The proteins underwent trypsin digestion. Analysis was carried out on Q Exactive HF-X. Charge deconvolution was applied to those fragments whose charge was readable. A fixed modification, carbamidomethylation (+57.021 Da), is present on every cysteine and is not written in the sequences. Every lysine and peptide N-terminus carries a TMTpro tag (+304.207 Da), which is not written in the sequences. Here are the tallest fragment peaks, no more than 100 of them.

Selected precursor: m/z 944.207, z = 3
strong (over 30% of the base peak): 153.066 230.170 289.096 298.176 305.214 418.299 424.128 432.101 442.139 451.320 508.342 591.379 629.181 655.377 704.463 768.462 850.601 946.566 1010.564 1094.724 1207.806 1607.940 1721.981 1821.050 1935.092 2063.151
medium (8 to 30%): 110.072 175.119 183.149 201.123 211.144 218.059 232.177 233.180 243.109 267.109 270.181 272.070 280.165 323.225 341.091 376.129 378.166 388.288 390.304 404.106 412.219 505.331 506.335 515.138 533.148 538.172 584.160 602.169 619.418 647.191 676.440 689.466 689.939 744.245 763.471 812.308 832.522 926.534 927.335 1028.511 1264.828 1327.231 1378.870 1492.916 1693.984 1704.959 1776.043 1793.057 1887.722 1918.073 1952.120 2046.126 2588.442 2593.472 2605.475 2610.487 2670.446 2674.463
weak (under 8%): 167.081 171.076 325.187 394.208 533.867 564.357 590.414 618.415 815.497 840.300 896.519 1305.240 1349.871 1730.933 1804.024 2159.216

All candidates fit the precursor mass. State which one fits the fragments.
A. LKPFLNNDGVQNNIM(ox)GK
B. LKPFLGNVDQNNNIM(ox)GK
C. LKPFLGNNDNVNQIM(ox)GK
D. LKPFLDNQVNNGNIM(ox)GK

LKPFLGNNDNVNQIM(ox)GK, option C.

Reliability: very high, 99%
Peaks accounted for: 305.214 (whole tag) | 390.304 (a1) | 418.299 (b1) | 451.320 (y1) | 508.342 (y2) | 591.379 (y3-CH4SO) | 655.377 (y3) | 689.939 (b7(2+)) | 704.463 (y4-CH4SO) | 768.462 (y4) | 832.522 (y5-CH4SO) | 850.601 (b2) | 896.519 (y5) | 946.566 (y6-CH4SO) | 1010.564 (y6) | 1094.724 (b4) | 1207.806 (b5) | 1264.828 (b6) | 1378.870 (b7) | 1492.916 (b8) | 1607.940 (b9) | 1693.984 (a10) | 1704.959 (b10-NH3) | 1721.981 (b10) | 1793.057 (a11) | 1804.024 (b11-NH3) | 1821.050 (b11) | 1918.073 (b12-NH3) | 1935.092 (b12) | 2046.126 (b13-NH3) | 2063.151 (b13) | 2159.216 (b14-NH3)